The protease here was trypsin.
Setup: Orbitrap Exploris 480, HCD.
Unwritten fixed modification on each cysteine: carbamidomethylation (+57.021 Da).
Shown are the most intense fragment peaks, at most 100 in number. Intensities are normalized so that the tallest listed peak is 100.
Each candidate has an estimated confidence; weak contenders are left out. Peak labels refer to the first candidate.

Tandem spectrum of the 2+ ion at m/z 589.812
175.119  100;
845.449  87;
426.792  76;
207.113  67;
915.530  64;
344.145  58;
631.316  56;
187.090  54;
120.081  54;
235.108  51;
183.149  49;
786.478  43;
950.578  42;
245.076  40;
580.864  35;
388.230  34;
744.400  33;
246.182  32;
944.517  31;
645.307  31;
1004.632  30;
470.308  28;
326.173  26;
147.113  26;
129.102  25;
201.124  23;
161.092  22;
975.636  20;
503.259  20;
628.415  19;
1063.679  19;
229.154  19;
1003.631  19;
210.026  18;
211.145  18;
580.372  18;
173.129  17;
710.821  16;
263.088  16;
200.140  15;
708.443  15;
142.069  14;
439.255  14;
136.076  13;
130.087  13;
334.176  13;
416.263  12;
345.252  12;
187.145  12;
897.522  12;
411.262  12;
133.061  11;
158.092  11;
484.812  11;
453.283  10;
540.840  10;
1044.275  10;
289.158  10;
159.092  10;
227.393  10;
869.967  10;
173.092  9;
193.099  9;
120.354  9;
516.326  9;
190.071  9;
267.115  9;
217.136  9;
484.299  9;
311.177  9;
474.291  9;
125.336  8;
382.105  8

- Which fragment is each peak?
  120.081 [Imm-F]; 158.092 [y1-NH3+]; 175.119 [y1+]; 207.113 [a2+]; 235.108 [b2+]; 334.176 [b3+]; 388.230 [y4+]; 503.259 [y5+]; 631.316 [y6+]; 744.400 [y7+]; 845.449 [y8+]; 944.517 [y9+]

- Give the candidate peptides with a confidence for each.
  SFVTLQDVGGR
Conf.: 99%
Runners-up: none

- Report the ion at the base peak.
  m/z 175.119 is y1+: the last residue (R), charge 1+.

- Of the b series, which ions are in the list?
  b2 and b3.

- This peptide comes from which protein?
  Lysine--tRNA ligase (lysS, Q8XD57, Escherichia coli), residues 84 to 94; it is shared, with other genes numbering 1.